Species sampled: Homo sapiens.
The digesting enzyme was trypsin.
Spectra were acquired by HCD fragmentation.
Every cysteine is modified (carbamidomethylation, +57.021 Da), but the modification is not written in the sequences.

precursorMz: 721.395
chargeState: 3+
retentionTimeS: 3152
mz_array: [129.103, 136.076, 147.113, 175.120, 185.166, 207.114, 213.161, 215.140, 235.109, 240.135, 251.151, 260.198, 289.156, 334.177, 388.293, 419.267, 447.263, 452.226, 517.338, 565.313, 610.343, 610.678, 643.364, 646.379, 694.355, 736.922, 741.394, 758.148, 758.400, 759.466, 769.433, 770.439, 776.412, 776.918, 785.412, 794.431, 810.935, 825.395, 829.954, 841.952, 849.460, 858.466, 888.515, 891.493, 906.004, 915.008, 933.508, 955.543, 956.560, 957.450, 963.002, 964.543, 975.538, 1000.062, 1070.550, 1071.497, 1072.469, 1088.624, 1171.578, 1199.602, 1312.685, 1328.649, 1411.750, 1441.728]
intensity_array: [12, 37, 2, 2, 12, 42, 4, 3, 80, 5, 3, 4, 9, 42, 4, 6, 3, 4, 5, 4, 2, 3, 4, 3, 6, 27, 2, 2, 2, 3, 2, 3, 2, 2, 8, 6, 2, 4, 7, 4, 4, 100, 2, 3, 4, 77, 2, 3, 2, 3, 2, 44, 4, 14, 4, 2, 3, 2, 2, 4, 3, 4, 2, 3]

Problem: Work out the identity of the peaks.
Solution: {"y(1) +K": 147.113, "y(2) +L": 260.198, "y(3) +K": 388.293, "y(4) +E": 517.338, "y(5) +E": 646.379, "y(6) +L": 759.466, "y(7) +E": 888.515, "y(8) +S": 975.538, "y(9) +L": 1088.624, "y(12)++ +LRD": 736.922, "y(13)++ +D": 794.431, "y(14)++ +A": 829.954, "y(15)++ +G": 858.466, "y(16)++ +I": 915.008, "y(16)+++": 610.343, "y(17)++ +V": 964.543, "y(17)+++": 643.364, "y(18)++ +A": 1000.062, "b(2) +YA": 235.109, "b(3) +V": 334.177, "b(4) +I": 447.263, "y(1)-H2O": 129.103, "y(15)-H2O++": 849.460, "y(16)-H2O++": 906.004, "y(17)-H2O++": 955.543, "a(2)": 207.114, "a(4)": 419.267, "internal VI-CO": 185.166, "internal VI": 213.161, "immonium Y": 136.076, "y(16)+++ iso1": 610.678}

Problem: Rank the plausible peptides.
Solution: YAVIGADLRDLSELEEKLK
Reliability: 0.99
Runners-up: n/a